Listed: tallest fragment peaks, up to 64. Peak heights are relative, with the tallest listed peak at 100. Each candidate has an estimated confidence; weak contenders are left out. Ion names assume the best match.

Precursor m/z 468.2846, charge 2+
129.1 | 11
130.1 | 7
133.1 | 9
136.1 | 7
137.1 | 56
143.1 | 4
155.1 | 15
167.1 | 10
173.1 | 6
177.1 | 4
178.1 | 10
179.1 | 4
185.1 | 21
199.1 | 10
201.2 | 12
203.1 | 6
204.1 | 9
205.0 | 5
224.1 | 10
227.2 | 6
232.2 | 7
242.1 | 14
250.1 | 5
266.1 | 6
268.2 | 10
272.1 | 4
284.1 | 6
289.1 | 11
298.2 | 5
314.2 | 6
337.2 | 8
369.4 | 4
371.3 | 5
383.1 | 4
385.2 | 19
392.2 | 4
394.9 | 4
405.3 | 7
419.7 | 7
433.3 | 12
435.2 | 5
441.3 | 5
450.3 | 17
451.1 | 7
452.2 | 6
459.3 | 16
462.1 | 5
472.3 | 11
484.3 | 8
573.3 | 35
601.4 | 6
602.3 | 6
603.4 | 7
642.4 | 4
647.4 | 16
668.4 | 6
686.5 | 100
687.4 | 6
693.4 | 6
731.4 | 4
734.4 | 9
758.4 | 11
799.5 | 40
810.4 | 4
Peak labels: y1 +R[+10.0083] 185.1 | y2 +G 242.1 | y3 +E 371.3 | y4 +T 472.3 | y5 +T 573.3 | y6 +L 686.5 | y7 +I 799.5 | y1-18 167.1 | y2-18 224.1 | y6-18 668.4 | b2-18 232.2 | b7-17 734.4 | precursor-18(2+) 459.3 | y6 iso1 687.4
Candidates, best first:
#1 K[+8.0142]ILTTEGR[+10.0083] 99%
Elemental formula: C27[13C]12H72N6[15N]6O13; Monoisotopic mass: 934.5566 Da; Mass error: -2.1 ppm; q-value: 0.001; Protein: ATP-dependent RNA helicase A (DHX9, Q08211); Taxon: Homo sapiens; Precursor neutral mass: 934.555 Da

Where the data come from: The sample material stems from Homo sapiens. Experimental condition: strain: HEK293 Flp-In T-REx; material: whole cell lysate; medium: SILAC DMEM high glucose with 10% dialyzed FBS; time: 72 h after siRNA transfection; silac mix: TRABD siRNA versus non-targeting siRNA. Protease: trypsin. How were the spectra acquired? On Orbitrap Ascend, using HCD. Low-resolution MS/MS; allow 0.5 m/z on fragment masses.